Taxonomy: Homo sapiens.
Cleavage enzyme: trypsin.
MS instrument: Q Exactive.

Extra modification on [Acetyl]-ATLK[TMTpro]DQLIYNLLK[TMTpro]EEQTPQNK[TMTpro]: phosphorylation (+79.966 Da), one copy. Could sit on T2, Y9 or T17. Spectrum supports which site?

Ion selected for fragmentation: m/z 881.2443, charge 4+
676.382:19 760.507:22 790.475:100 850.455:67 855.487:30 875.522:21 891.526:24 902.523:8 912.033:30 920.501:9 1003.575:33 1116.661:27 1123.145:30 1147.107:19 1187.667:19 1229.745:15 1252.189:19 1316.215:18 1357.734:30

The modification resides on Y9; written in full, [Acetyl]-ATLK[TMTpro]DQLIY[Phospho]NLLK[TMTpro]EEQTPQNK[TMTpro]. Supporting ion data: b5 at 875.522, b6 at 1003.575 and b7 at 1116.661. Fit: Y9, not T2. The fragment evidence, b11++ at 850.455, y9++ at 855.487 and b13++ at 1123.145, agrees with Y9 but not with T17.

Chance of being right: 99%
Marked peaks: y4 = 790.475, b11++ = 850.455, y9++ = 855.487, b5 = 875.522, y5 = 891.526, y10++ = 912.033, b6 = 1003.575, b7 = 1116.661, b13++ = 1123.145, y13++ = 1147.107, b14++ = 1187.667, b8 = 1229.745, b15++ = 1252.189, b16++ = 1316.215, b17-H2O++ = 1357.734